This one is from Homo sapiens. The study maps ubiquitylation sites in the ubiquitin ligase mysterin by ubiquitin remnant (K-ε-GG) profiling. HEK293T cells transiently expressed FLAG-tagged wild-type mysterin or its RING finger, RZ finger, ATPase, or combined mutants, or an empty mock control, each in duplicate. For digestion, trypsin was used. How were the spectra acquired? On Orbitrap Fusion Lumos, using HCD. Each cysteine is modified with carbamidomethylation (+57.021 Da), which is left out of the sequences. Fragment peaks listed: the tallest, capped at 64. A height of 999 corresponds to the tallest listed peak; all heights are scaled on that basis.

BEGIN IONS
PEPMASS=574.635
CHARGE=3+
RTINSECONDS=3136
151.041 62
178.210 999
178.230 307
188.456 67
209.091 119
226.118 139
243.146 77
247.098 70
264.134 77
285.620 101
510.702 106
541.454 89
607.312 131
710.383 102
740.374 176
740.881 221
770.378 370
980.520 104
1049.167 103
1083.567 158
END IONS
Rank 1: NKPGEIAK[GG]YMETVK - 90%
Modifications: a diglycine remnant of ubiquitin on K8
Molecular formula: C75H124N20O24S
Bond coverage: 4 of 13
Protein's organism: Homo sapiens
Precursor neutral mass: 1720.883 Da
Marked peaks: b2-17 (226.118) | b2 (243.146) | y5 (607.312) | b7 (710.383) | y12^2 (740.374) | y12^2 M+1 (740.881) | y6 (770.378)